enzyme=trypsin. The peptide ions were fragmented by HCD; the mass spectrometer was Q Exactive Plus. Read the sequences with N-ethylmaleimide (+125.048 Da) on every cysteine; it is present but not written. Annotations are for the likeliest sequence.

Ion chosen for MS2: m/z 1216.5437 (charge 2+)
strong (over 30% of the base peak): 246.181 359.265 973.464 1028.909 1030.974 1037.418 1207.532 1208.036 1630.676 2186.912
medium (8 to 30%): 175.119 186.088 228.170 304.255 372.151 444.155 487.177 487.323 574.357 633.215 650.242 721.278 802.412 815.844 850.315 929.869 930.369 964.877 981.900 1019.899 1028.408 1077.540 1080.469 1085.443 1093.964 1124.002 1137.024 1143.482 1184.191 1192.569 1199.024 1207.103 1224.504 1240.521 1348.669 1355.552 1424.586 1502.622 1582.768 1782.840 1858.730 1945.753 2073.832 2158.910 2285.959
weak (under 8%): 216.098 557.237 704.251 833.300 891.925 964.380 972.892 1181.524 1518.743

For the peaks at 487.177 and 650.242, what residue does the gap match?
The gap amounts to 163.065; the matching residue is tyrosine (Y) at residue mass 163.063.

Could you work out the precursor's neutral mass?
Applying (m/z − 1.00728) × 2 yields 2431.073 Da.

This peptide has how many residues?
20 residues long.

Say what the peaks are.
  246.181 y2 +VK
  359.265 y3 +I
  487.323 y4 +Q
  574.357 y5 +S
  802.412 y6 +C
  1077.540 y8 +FQ
  1192.569 y9 +D
  1348.669 y10 +R
  1582.768 y12 +SF
  1782.840 y14 +AE
  891.925 y14 2+
  973.464 y15 2+ +Y
  1030.974 y16 2+ +D
  1124.002 y18 2+ +AD
  186.088 b2 +AN
  372.151 b4 +AD
  487.177 b5 +D
  650.242 b6 +Y
  721.278 b7 +A
  850.315 b8 +E
  1240.521 b11 +SFR
  1355.552 b12 +D
  1502.622 b13 +F
  1630.676 b14 +Q
  815.844 b14 2+
  1858.730 b15 +C
  929.869 b15 2+
  1945.753 b16 +S
  2073.832 b17 +Q
  1037.418 b17 2+
  2186.912 b18 +I
  1093.964 b18 2+
  2285.959 b19 +V
  1143.482 b19 2+
  228.170 y2-H2O
  633.215 b6-NH3
  704.251 b7-NH3
  833.300 b8-NH3
  964.380 b16-H2O 2+
  964.877 b16-NH3 2+
  1028.408 b17-H2O 2+
  1028.909 b17-NH3 2+
  1085.443 b18-NH3 2+
  2158.910 a18
  1207.532 prec-H2O 2+
  1208.036 prec-NH3 2+
  216.098 int. SQ
  444.155 int. QCS
  557.237 int. CSQI
  930.369 b15 2+ isotope

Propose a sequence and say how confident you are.
ANADDYAESFRDFQCSQIVK
Estimated probability: 99%

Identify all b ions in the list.
b2, b4, b5, b6, b7, b8, b11, b12, b13, b14, b15, b16, b17, b18 and b19.

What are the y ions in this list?
y2, y3, y4, y5, y6, y8, y9, y10, y12, y14, y15, y16 and y18.